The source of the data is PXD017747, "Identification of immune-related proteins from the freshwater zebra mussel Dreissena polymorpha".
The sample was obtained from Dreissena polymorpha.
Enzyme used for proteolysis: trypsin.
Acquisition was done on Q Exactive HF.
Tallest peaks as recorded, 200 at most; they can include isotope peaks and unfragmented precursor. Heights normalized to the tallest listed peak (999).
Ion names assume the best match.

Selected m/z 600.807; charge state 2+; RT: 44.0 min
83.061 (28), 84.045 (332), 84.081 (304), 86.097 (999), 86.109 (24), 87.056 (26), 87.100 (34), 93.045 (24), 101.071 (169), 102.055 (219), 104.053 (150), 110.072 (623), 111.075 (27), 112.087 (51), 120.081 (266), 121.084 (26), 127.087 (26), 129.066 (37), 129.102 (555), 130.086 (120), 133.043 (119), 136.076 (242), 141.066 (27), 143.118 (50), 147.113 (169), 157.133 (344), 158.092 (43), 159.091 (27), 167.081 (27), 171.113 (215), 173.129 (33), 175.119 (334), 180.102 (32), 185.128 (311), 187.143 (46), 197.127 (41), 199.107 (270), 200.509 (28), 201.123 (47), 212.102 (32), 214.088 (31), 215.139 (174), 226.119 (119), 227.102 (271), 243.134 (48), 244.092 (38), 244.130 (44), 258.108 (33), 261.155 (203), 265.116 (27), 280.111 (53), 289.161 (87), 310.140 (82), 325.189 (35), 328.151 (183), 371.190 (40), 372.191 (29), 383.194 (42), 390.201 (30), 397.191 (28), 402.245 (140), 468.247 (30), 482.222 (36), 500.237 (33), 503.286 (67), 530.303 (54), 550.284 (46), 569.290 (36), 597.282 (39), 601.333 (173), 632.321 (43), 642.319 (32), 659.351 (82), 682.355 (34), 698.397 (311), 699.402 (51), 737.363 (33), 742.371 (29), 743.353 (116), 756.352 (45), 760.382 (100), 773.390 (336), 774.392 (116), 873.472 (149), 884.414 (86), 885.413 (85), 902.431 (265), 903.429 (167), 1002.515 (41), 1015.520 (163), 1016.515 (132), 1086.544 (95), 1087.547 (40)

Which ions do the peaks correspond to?
147.11: y1; 261.16: y2; 390.20: y3; 503.29: y4; 632.32: y5; 760.38: y6; 873.47: y7; 1002.52: y8; 550.28: y9²⁺; 199.11: b2; 328.15: b3; 569.29: b5; 129.10: y1-H2O; 130.09: y1-NH3; 244.13: y2-NH3; 742.37: y6-H2O; 743.35: y6-NH3; 310.14: b3-H2O; 171.11: a2; 371.19: internal-EIQ; 468.25: internal-PEIQ; 500.24: internal-EIQE; 84.05: imm. E-H2O; 84.08: imm. K-NH3; 86.10: imm. L/I; 87.06: imm. N; 101.07: imm. Q; 102.06: imm. E; 87.10: imm. L/I isotope

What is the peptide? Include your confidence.
TPEIQELENK
Match probability: 99%
Other candidates: n/a